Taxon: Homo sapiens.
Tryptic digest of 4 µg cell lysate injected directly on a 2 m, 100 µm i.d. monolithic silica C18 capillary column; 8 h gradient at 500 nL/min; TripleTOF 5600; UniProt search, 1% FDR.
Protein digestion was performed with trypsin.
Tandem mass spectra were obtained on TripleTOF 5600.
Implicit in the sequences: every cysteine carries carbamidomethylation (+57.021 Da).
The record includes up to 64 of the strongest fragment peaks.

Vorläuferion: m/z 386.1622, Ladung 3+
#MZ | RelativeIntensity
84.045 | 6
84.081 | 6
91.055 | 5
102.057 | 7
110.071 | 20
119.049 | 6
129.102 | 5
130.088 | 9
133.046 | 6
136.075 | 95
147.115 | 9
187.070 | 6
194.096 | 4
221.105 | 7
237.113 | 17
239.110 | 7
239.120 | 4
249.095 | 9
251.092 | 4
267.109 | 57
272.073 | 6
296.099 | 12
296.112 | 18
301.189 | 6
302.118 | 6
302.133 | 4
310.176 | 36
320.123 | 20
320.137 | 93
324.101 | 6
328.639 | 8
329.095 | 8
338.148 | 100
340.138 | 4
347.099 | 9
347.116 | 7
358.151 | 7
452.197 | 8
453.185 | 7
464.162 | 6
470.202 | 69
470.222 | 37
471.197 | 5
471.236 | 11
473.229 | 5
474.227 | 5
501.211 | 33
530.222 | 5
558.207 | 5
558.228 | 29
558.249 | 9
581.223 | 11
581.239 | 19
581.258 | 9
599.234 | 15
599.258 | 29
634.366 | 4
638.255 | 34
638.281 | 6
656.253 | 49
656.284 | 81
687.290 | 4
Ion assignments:
ion	m/z
y1 +K	147.115
y2 +Y	310.176
y3 +C	470.202
y4 +E	599.258
y5^2+ +G	328.639
b2 +HE	267.109
b3 +A	338.148
b4 +Y	501.211
b5 +G	558.228
y1-H2O	129.102
y1-NH3	130.088
y3-H2O	452.197
y3-NH3	453.185
y4-H2O	581.239
y5-H2O	638.255
y5-NH3^2+	320.123
b2-H2O	249.095
b3-H2O	320.137
a2	239.110
int GE	187.070
int CY	324.101
immonium E-H2O	84.045
immonium K-NH3	84.081
immonium H	110.071
immonium Y	136.075
First choice: HEAYGECYK
How sure: 0.99
Runners-up: none
Modified residues: only the fixed ones
Calculated mass: 1155.4655 Da
Mass error: -0.6 ppm
Protein match: Collagen alpha-2(VI) chain (COL6A2, P12110)
Organism: Homo sapiens
Order not shown by the fragments: H1-E2